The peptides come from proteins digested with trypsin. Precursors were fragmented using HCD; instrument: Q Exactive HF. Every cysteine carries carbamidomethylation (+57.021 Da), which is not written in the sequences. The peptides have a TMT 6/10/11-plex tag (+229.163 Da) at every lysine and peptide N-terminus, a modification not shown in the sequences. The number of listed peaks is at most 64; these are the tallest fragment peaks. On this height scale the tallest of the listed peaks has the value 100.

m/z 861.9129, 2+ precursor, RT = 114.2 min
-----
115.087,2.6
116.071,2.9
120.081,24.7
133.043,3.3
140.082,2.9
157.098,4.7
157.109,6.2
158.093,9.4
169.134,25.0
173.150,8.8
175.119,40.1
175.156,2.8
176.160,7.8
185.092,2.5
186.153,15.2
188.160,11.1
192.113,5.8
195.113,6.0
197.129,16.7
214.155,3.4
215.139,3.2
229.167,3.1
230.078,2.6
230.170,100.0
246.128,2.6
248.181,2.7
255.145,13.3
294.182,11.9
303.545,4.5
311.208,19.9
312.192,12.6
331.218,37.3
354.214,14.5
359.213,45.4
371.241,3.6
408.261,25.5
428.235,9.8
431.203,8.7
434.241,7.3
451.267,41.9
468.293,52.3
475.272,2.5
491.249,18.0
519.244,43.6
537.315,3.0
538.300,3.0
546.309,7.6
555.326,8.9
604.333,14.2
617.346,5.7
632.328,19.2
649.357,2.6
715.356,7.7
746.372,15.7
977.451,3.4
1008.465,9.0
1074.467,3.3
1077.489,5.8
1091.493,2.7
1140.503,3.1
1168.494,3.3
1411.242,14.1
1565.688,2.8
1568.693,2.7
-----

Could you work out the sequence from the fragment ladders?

Given a precursor m/z of 861.9129 and a charge of 2+, the neutral mass equals 1721.811 Da.

From the C-terminus, the y series, with water plus one proton (19.018) as its origin:
y1 175.119: +156.101 = R
y3 371.241: +196.122 = a gap that fits P + V (order open)
y4 468.293: +97.052 = P
y5 555.326: +87.033 = S
y6 715.356: +160.030 = C(+57.02)
y8 977.451: +262.095 = a gap that fits D + F, or M + M (order open)
y9 1091.493: +114.042 = N
What is left from the last y ion to MH+: 631.33 = a gap that this step does not resolve

Reading the b ions from the N-terminus, with a proton (1.007) as the start:
b1 359.213: +358.206 = E with the terminal +229.16
b2 519.244: +160.031 = C(+57.02)
b3 632.328: +113.084 = L/I
b4 746.372: +114.044 = N
b6 1008.465: +262.093 = a gap that fits D + F, or M + M (order open)
b7 1168.494: +160.029 = C(+57.02)

From these steps alone: ECLN(262.093 Da)CSP(196.122 Da)R. L stands for leucine or isoleucine, which have the same mass.

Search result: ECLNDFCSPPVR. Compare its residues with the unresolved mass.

DF weighs 262.095, for the gap of 262.093.
PV weighs 196.121, for the gap of 196.122.
Total: 1721.807 Da calculated, 1721.811 Da from the precursor.

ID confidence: confident
What each peak is:
* 230.170 = whole tag
* 468.293 = y4
* 359.213 = b1
* 519.244 = b2
* 451.267 = y4-NH3
* 175.119 = y1
* 331.218 = a1
* 169.134 = PV-CO internal
* 120.081 = Imm-F
* 632.328 = b3
* 491.249 = a2
* 197.129 = PV internal
* 746.372 = b4
* 354.214 = y3-NH3
* 604.333 = a3
* 294.182 = PPV internal
* 158.093 = y1-NH3
* 1008.465 = b6
* 555.326 = y5
* 715.356 = y6
* 157.109 = y1-H2O
* 195.113 = PP internal
* 157.098 = SP-CO internal
* 371.241 = y3
* 977.451 = y8
* 1074.467 = y9-NH3
* 1168.494 = b7
* 133.043 = Imm-C(cam)
* 1140.503 = a7
* 538.300 = y5-NH3
* 537.315 = y5-H2O
* 1091.493 = y9
* 230.078 = ND internal
* 185.092 = SP internal